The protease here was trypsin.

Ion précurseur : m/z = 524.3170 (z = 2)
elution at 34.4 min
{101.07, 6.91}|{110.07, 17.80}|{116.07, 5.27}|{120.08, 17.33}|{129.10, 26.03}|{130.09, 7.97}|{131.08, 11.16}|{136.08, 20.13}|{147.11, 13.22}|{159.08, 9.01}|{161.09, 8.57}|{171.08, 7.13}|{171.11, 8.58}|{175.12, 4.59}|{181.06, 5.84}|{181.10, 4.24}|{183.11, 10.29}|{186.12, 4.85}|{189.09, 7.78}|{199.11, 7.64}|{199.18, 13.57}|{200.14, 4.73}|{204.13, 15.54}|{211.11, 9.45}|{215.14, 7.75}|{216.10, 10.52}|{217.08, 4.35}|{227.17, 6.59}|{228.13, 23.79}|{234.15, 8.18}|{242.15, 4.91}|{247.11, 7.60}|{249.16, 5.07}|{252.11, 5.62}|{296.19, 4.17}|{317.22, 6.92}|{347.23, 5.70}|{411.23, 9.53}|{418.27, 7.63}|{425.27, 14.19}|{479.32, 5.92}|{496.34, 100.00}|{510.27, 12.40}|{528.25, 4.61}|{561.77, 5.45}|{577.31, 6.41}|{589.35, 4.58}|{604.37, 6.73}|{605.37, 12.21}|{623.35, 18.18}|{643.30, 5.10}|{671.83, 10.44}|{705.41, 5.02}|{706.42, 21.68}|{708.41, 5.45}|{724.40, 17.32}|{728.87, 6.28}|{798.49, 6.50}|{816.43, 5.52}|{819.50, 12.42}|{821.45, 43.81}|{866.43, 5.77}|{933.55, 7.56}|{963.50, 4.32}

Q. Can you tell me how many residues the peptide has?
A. Its length is 9 residues.

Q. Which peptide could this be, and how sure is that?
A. ILPTITYAR
Confidence in the match: high

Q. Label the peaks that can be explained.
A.
Y immonium	136.08
y1	175.12
a2	199.18
b2	227.17
y7^2+	411.23
b4	425.27
y4	510.27
y5	623.35
y6	724.40
y7	821.45

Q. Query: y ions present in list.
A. y1, y4, y5, y6 and y7.

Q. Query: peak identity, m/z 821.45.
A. m/z 821.45 is assigned as y7, that is, the last 7 residues (PTITYAR), charge 1+.